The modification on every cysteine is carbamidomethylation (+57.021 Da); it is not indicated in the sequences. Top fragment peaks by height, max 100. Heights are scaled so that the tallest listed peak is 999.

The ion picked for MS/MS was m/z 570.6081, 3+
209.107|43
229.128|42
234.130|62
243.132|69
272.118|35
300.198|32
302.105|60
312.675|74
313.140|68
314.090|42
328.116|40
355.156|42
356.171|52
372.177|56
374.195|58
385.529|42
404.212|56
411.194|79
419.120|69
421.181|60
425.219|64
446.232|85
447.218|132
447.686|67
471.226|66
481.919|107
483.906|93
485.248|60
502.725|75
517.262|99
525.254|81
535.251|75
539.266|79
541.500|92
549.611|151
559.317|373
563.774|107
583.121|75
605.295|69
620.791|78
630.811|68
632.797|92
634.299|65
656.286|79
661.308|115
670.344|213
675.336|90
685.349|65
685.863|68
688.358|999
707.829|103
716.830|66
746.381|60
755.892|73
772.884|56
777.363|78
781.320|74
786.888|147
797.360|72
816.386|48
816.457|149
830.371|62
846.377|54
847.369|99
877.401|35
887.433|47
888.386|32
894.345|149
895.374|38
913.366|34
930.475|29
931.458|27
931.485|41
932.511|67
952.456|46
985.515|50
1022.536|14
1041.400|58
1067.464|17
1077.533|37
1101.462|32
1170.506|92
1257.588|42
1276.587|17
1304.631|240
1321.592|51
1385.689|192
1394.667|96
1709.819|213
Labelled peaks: 688.358 [y6] | 559.317 [y5] | 670.344 [y6-18] | 1709.819 [precursor] | 1385.689 [y12-64] | 816.457 [y7] | 661.308 [y11^2] | 483.906 [y12^3] | 632.797 [b10^2] | 446.232 [y4] | 539.266 [y9^2] | 502.725 [b8-18^2] | 447.686 [b7^2] | 716.830 [y12-17^2] | 830.371 [b7-64] | 372.177 [internal-EIE] | 772.884 [y13-18^2] | 1321.592 [y11] | 229.128 [y2-17] | 1077.533 [y9]
Proposed peptides:
1) M[Oxidation]LKDEM[Oxidation]NKEIEAAR - 90%
Molecular formula: C69H120N20O26S2 | Monoisotopic mass: 1708.8124 Da | Precursor mass error: -5.8 ppm | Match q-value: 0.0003 | Taxon: Mus musculus | Measured neutral mass: 1708.802 Da

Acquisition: The sample derives from Mus musculus. The sample: material: sperm from caudal epididymis; time: 8 weeks old; multiplexed genotypes: Tmem232 knockout and wild type. Digestion: trypsin. Acquisition was done on timsTOF Pro. Fragment peaks have been charge-reduced to 1+ wherever their charge could be determined.